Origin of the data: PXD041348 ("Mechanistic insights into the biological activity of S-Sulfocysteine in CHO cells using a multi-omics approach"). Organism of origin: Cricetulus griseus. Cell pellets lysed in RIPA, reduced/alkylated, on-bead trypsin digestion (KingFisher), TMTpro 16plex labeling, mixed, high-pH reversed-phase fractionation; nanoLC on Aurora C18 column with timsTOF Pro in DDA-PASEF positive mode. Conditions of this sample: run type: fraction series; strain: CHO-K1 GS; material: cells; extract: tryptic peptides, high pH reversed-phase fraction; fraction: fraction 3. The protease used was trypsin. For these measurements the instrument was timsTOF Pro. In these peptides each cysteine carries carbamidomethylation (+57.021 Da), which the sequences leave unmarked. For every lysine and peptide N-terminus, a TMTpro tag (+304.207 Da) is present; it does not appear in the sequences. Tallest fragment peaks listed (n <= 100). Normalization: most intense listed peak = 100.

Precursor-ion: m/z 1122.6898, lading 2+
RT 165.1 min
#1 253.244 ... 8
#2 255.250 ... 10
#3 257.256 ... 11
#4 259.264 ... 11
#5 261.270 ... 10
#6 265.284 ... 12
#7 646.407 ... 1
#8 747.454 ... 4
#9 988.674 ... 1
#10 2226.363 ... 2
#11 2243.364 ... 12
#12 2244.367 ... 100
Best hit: LDLTPSPEVPLTILK, 0.60
Ion assignments:
mz,ion
988.674,y6
646.407,b3 +LDL
747.454,b4 +T
2244.367,precursor